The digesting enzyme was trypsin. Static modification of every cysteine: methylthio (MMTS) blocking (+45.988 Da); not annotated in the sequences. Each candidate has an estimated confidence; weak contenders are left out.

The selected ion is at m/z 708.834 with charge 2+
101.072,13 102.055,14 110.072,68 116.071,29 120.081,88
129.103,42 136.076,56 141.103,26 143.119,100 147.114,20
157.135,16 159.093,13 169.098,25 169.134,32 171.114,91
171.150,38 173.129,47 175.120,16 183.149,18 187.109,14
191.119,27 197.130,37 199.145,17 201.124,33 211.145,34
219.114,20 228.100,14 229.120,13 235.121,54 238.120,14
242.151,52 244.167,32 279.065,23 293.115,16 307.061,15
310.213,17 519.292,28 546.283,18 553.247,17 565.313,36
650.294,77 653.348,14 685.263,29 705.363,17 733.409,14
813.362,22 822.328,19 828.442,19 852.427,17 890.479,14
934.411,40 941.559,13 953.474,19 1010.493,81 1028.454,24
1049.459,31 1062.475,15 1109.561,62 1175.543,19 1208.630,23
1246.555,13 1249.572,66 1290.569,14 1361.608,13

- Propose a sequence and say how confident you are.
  {"AVAFSQYPHFSY": 0.99}

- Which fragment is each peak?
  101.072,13 [Q immonium] 102.055,14 [none] 110.072,68 [H immonium] 116.071,29 [none] 120.081,88 [F immonium]
129.103,42 [none] 136.076,56 [Y immonium] 141.103,26 [none] 143.119,100 [a2] 147.114,20 [none]
157.135,16 [none] 159.093,13 [none] 169.098,25 [none] 169.134,32 [none] 171.114,91 [b2]
171.150,38 [none] 173.129,47 [none] 175.120,16 [none] 183.149,18 [none] 187.109,14 [none]
191.119,27 [none] 197.130,37 [none] 199.145,17 [none] 201.124,33 [none] 211.145,34 [none]
219.114,20 [none] 228.100,14 [none] 229.120,13 [none] 235.121,54 [none] 238.120,14 [none]
242.151,52 [b3] 244.167,32 [none] 279.065,23 [none] 293.115,16 [none] 307.061,15 [none]
310.213,17 [none] 519.292,28 [none] 546.283,18 [none] 553.247,17 [y4] 565.313,36 [none]
650.294,77 [y5] 653.348,14 [none] 685.263,29 [none] 705.363,17 [none] 733.409,14 [none]
813.362,22 [y6] 822.328,19 [none] 828.442,19 [none] 852.427,17 [none] 890.479,14 [none]
934.411,40 [none] 941.559,13 [none] 953.474,19 [none] 1010.493,81 [none] 1028.454,24 [y8]
1049.459,31 [none] 1062.475,15 [none] 1109.561,62 [none] 1175.543,19 [none] 1208.630,23 [none]
1246.555,13 [y10] 1249.572,66 [none] 1290.569,14 [none] 1361.608,13 [none]

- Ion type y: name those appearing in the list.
  y4, y5, y6, y8 and y10.

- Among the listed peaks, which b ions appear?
  b2 and b3.

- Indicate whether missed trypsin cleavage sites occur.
  No missed cleavages.